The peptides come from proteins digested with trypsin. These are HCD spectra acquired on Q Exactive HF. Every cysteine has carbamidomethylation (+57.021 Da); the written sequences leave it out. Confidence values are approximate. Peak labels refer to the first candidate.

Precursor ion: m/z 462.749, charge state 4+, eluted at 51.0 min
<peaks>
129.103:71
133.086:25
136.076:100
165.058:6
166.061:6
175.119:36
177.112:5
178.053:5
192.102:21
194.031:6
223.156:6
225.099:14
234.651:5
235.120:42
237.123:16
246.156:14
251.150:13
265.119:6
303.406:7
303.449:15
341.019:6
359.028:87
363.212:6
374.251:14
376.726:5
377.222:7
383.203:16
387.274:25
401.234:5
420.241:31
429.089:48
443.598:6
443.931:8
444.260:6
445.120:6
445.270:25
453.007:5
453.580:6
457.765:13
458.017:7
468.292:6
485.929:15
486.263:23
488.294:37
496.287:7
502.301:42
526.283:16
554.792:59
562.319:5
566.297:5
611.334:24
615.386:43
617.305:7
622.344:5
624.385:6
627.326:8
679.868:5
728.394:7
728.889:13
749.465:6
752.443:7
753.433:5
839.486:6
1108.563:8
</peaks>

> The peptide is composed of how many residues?
Peptide length = 16 residues.

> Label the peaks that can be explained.
175.119 y1 +R | 387.274 y3 +LV | 502.301 y4 +D | 615.386 y5 +L | 752.443 y6 +H | 376.726 y6²⁺ | 839.486 y7 +S | 420.241 y7²⁺ | 526.283 y9²⁺ +PD | 554.792 y10²⁺ +G | 611.334 y11²⁺ +I | 679.868 y12²⁺ +H | 453.580 y12³⁺ | 728.394 y13²⁺ +P | 485.929 y13³⁺ | 562.319 y15³⁺ +TK | 265.119 b2 +YT | 627.326 b5 +KPH | 617.305 b11²⁺ | 237.123 a2 | 223.156 int(HI-CO) | 225.099 int(SH) | 235.120 int(PH) | 251.150 int(HI) | 136.076 imm. Y | 486.263 y13³⁺+i

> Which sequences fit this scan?
  YTKPHIGPDSHLDLVR [almost certain, 99%]